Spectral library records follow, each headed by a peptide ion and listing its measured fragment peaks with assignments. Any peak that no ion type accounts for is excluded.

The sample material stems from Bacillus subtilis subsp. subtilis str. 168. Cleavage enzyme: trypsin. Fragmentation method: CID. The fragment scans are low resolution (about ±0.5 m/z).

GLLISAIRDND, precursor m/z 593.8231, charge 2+
284.18 23 b3
397.25 28 b4
484.39 17 b5
502.31 9 y4-NH3
518.33 8 b10-H2O++
519.31 48 y4
527.39 24 a6 or b10++
537.40 24 b6-H2O
555.43 37 b6
565.53 11 y10++
632.36 73 y5
668.49 35 b7
703.42 39 y6
790.49 100 y7
824.62 22 b8
903.56 30 y8
Confidence: confident, 99%